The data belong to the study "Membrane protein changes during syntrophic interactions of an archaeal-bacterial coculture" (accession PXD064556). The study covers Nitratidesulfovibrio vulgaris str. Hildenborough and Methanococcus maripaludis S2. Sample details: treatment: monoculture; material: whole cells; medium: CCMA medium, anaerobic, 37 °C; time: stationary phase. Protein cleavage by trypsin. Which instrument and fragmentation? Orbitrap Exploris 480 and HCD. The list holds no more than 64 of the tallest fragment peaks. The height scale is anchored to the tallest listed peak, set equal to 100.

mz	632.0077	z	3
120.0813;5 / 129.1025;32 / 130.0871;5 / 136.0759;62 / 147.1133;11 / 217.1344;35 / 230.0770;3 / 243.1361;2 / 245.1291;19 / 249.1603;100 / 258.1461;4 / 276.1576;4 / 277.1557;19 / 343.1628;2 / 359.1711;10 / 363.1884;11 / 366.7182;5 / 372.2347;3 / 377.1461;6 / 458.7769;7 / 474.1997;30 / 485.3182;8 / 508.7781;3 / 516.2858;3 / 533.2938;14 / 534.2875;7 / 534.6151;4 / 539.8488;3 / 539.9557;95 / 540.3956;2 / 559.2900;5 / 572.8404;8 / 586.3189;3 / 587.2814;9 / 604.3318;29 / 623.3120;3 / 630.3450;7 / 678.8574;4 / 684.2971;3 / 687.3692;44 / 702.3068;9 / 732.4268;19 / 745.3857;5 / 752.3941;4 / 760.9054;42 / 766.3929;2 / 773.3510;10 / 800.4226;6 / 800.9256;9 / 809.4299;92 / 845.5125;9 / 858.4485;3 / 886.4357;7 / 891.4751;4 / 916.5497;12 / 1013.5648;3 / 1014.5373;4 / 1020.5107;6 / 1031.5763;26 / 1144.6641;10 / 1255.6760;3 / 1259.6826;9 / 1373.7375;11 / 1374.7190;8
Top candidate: YIPFNDIDALKAGISEK
Estimated confidence: 0.99
Other contenders: none
Mods: none
Elemental formula: C87H136N20O27
Precursor error: +6.8 ppm
Explained intensity: 89%
Measured neutral mass: 1893.001 Da
Residues whose order the peaks leave open: Y1-I2, G13-I14
Explained peaks:
- 147.1133: y(1)
- 276.1576: y(2)
- 363.1884: y(3)
- 533.2938: y(5)
- 604.3318: y(6)
- 732.4268: y(7)
- 366.7182: y(7)(2+)
- 845.5125: y(8)
- 916.5497: y(9)
- 458.7769: y(9)(2+)
- 1031.5763: y(10)
- 1144.6641: y(11)
- 1259.6826: y(12)
- 630.3450: y(12)(2+)
- 1373.7375: y(13)
- 687.3692: y(13)(2+)
- 760.9054: y(14)(2+)
- 809.4299: y(15)(2+)
- 539.9557: y(15)(3+)
- 277.1557: b(2)
- 129.1025: y(1)-18
- 130.0871: y(1)-17
- 258.1461: y(2)-18
- 586.3189: y(6)-18
- 1013.5648: y(10)-18
- 678.8574: y(13)-17(2+)
- 752.3941: y(14)-17(2+)
- 800.4226: y(15)-18(2+)
- 800.9256: b(15)-18(2+)
- 249.1603: a(2)
- 217.1344: internal PF-28
- 230.0770: internal ND
- 245.1291: internal PF
- 343.1628: internal NDI
- 359.1711: internal PFN
- 377.1461: internal FND
- 474.1997: internal PFND
- 587.2814: internal PFNDI
- 702.3068: internal PFNDID
- 120.0813: Imm-F
- 136.0759: Imm-Y